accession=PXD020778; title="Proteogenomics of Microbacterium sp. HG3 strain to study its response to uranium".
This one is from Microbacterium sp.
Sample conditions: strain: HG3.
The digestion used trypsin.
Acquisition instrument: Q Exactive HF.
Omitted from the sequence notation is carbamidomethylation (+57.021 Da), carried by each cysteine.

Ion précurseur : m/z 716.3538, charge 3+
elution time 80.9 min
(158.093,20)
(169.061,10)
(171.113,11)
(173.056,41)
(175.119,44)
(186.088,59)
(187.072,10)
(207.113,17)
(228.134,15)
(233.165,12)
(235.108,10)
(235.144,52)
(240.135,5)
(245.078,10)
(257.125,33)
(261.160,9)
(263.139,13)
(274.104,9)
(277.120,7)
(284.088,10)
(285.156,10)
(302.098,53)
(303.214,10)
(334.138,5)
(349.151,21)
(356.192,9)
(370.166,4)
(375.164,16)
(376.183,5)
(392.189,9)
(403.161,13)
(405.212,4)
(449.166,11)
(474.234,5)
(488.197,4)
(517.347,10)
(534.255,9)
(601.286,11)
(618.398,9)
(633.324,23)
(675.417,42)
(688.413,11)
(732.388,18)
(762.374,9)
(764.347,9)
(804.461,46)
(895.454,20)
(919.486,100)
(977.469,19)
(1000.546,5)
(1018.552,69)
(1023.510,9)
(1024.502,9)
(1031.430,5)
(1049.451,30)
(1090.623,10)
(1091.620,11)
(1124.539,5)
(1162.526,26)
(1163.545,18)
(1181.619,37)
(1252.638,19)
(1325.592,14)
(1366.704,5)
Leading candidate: EYRDVVSQFQYVVETER (prob. 0.99)
Modified residues: none
Molecular formula: C95H143N25O32
Intensity explained: 15%
Bonds covered: 9 of 16
Source protein: DUF2469 domain-containing protein (NMQ05_09630, A0ACD4B1N6)
Precursor neutral mass: 2146.040 Da
Fragment assignments:
* 175.12 = y1
* 405.21 = y3
* 534.26 = y4
* 633.32 = y5
* 732.39 = y6
* 895.45 = y7
* 1023.51 = y8
* 762.37 = b6
* 977.47 = b8
* 1124.54 = b9
* 158.09 = y1-17